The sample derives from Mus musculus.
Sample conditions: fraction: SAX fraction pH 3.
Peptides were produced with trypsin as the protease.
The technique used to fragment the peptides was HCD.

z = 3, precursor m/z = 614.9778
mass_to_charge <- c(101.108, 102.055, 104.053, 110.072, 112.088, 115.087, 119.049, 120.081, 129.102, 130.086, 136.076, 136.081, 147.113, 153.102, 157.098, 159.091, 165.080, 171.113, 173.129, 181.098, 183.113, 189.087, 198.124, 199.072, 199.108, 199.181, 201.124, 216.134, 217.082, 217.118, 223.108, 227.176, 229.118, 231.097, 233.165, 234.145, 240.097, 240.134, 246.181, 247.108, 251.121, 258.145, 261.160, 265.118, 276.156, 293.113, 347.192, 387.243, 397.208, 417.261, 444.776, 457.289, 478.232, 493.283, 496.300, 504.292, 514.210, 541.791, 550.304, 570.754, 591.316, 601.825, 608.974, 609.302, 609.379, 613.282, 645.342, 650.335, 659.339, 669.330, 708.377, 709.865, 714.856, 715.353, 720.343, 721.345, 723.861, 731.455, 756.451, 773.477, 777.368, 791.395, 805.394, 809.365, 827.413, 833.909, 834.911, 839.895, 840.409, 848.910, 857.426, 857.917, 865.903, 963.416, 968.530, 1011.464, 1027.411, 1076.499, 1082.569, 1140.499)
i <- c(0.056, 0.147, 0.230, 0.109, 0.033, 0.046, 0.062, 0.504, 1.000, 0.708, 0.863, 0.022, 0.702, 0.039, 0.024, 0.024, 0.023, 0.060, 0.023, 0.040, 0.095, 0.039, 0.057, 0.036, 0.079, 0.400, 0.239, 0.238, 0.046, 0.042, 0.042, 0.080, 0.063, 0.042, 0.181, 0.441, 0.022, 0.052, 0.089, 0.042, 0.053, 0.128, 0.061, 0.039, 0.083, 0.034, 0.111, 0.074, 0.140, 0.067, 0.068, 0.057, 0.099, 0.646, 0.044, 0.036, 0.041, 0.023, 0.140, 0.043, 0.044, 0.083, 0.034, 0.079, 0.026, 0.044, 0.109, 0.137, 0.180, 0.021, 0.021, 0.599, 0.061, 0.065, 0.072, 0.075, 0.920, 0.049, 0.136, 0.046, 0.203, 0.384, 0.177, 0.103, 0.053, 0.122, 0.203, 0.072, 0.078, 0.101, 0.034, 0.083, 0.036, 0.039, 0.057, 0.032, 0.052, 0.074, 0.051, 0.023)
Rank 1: FLRSIRPDNMSEYSK, firm
Modified residues: none
Formula: C80H127N23O25S
Calculated monoisotopic mass: 1841.9094 Da
Precursor error: +1.2 ppm
Intensity explained: 66%
Bond coverage: 11 of 14
Precursor neutral mass: 1841.912 Da
Peak labels: {"101.11": "immonium K", "102.06": "immonium E", "104.05": "immonium M", "112.09": "immonium R-NH3", "120.08": "immonium F", "129.10": "y1-H2O", "130.09": "y1-NH3", "136.08": "immonium Y", "147.11": "y1", "173.13": "int(SI-CO)", "183.11": "int(SI-H2O)", "189.09": "int(SE-CO)", "199.07": "int(SE-H2O)", "199.11": "y3++", "201.12": "int(SI)", "216.13": "y2-H2O", "217.08": "int(SE)", "217.12": "y2-NH3", "233.17": "a2", "234.15": "y2", "261.16": "b2", "265.12": "int(EY-CO)", "293.11": "int(EY)", "387.24": "b6++", "397.21": "y3", "417.26": "b3", "493.28": "b8++", "504.29": "b4", "541.79": "b9-NH3++", "550.30": "b9++", "608.97": "parent-H2O+++", "609.30": "parent-NH3+++", "613.28": "y5", "650.34": "b11-H2O++", "659.34": "b11++", "714.86": "b12-H2O++", "715.35": "b12-NH3++", "723.86": "b12++", "756.45": "b6-NH3", "773.48": "b6", "805.39": "b13++", "848.91": "b14++", "968.53": "b8-NH3", "1082.57": "b9-NH3"}